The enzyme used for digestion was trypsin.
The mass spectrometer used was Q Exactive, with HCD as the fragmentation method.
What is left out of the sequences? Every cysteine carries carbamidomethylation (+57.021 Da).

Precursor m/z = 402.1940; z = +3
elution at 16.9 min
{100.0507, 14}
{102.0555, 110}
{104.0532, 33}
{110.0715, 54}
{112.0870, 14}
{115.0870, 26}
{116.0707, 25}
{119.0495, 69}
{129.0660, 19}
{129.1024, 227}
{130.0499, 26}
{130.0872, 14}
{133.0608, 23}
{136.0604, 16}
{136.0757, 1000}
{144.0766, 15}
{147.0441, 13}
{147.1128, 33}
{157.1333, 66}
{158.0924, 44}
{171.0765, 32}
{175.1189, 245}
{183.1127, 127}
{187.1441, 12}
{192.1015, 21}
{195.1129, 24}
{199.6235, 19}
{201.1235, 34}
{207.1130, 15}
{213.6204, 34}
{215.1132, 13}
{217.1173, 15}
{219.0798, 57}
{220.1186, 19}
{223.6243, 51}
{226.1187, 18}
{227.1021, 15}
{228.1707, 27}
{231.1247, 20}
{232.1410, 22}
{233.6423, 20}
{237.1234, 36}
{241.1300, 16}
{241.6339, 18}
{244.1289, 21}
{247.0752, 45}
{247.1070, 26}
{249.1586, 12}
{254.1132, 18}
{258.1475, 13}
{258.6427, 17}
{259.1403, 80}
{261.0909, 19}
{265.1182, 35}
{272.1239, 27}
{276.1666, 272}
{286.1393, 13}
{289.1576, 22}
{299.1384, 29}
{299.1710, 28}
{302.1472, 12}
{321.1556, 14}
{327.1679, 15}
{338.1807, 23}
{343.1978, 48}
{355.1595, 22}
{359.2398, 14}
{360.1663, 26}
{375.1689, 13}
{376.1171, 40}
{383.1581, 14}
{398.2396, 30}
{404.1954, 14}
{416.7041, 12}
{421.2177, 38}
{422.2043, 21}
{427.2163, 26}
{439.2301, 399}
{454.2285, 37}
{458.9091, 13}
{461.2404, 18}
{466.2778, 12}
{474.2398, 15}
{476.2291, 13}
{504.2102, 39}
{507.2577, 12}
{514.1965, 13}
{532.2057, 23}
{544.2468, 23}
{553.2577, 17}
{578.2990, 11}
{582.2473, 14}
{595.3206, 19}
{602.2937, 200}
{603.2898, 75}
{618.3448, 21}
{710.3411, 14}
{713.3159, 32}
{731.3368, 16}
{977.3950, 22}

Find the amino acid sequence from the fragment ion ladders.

The precursor at m/z 402.1940, charge 3+, has a neutral mass of 1203.560 Da.

Reading the y ions from the C-terminus, with water plus a proton (19.018) as the start:
y1 175.1189: +156.1011 = R
y2 276.1666: +101.0477 = T
y3 439.2301: +163.0635 = Y
y4 602.2937: +163.0636 = Y
y5 731.3368: +129.0431 = E
y7 977.3950: +246.0582 = maybe D + M; order not shown
MH+ exceeds the last y ion by 227.17, corresponding to maybe K + V; order not shown

b ladder, read from the N-terminal end, beginning with a proton (1.007):
b2 228.1707: +227.1634 = maybe K + V; order not shown
b3 343.1978: +115.0271 = D
b4 474.2398: +131.0420 = M

These singly charged ions give only part of the sequence: <227.1634>DMEYYTR.

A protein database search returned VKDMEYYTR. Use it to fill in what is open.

VK accounts for the 227.1634 gap (calc. 227.163).
The peptide's calculated mass is 1203.559 Da.

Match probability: 99%
Marked peaks: 102.0555: imm E; 104.0532: imm M; 112.0870: imm R-NH3; 136.0757: imm Y; 158.0924: y1-NH3; 175.1189: y1; 219.0798: internal DM-CO; 220.1186: y3^2; 228.1707: b2; 237.1234: internal YT-CO; 244.1289: internal KD; 247.0752: internal DM; 247.1070: internal YT-H2O; 259.1403: y2-NH3; 261.0909: internal ME; 265.1182: internal YT; 276.1666: y2; 302.1472: b5^2; 343.1978: b3; 375.1689: internal KDM; 376.1171: internal DME; 421.2177: y3-H2O; 422.2043: y3-NH3; 439.2301: y3; 474.2398: b4; 504.2102: internal KDME; 544.2468: y8-H2O^2; 553.2577: y8^2; 602.2937: y4; 731.3368: y5; 977.3950: y7